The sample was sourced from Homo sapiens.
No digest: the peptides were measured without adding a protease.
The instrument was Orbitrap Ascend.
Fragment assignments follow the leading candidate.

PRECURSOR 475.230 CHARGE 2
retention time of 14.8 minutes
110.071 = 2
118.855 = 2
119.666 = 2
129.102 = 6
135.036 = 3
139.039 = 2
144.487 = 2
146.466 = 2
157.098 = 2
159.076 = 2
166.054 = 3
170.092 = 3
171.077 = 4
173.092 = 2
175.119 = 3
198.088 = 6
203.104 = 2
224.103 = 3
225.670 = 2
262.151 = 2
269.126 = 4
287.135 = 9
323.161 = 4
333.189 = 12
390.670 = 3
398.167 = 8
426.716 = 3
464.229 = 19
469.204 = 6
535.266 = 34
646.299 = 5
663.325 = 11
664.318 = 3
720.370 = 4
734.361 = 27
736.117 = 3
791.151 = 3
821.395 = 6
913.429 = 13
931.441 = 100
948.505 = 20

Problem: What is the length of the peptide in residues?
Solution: Length: 9 residues.

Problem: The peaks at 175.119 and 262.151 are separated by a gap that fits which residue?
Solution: The observed gap, 87.032, agrees with the residue mass of serine (S), 87.032.

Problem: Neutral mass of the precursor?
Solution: 948.445 Da = 2 × (m/z − 1.00728).

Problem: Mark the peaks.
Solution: y_1 = 175.119, y_2 = 262.151, y_3 = 333.189, y_4 = 464.229, y_5 = 535.266, y_6 = 663.325, y_7 = 734.361, y_8 = 821.395, b_3 = 287.135, y_4-NH3++ = 224.103, y_6-NH3 = 646.299, y_6-H2O++ = 323.161, b_2-H2O = 198.088, b_3-H2O = 269.126, b_4-NH3 = 398.167, b_5-NH3 = 469.204, internal-SA = 159.076

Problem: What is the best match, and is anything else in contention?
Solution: QSAQAMASR (confident)